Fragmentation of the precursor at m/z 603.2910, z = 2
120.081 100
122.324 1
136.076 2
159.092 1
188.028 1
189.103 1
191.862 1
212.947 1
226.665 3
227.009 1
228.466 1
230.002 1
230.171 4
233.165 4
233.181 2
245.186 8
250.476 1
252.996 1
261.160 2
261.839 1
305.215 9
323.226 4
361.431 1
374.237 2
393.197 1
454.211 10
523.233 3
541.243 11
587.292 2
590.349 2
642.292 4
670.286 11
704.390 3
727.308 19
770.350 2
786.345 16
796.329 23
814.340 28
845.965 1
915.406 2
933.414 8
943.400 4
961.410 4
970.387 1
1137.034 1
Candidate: (+304.21)-C(+45.99)SEGSFLL, firm
Modifications: a TMTpro tag on the N-terminus and methylthio (MMTS) blocking on C1; Formula: C46[13C]7H85N9[15N]2O16S2; Precursor mass error: -9.8 ppm; Intensity explained: 85%; Taxon: Homo sapiens; Neutral mass: 1204.567 Da; Specificity: one end was not made by the enzyme; Residues whose order the peaks leave open: none
Matched peaks:
120.081 100 F immonium
122.324 1 ?
136.076 2 ?
159.092 1 ?
188.028 1 ?
189.103 1 ?
191.862 1 ?
212.947 1 ?
226.665 3 ?
227.009 1 ?
228.466 1 ?
230.002 1 ?
230.171 4 ?
233.165 4 FL-CO internal
233.181 2 ?
245.186 8 y2
250.476 1 ?
252.996 1 ?
261.160 2 FL internal
261.839 1 ?
305.215 9 intact tag
323.226 4 ?
361.431 1 ?
374.237 2 ?
393.197 1 ?
454.211 10 b1
523.233 3 b2-H2O
541.243 11 b2
587.292 2 ?
590.349 2 ?
642.292 4 a3
670.286 11 b3
704.390 3 ?
727.308 19 b4
770.350 2 ?
786.345 16 a5
796.329 23 b5-H2O
814.340 28 b5
845.965 1 ?
915.406 2 ?
933.414 8 a6
943.400 4 b6-H2O
961.410 4 b6
970.387 1 ?
1137.034 1 ?

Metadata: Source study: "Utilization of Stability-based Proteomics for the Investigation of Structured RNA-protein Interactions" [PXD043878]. Taxonomy: Homo sapiens. Recorded for this sample: strain: LNCaP; material: nuclear lysate. Enzyme used for proteolysis: trypsin. The mass spectrometer used was Orbitrap Exploris 480, with HCD as the fragmentation method.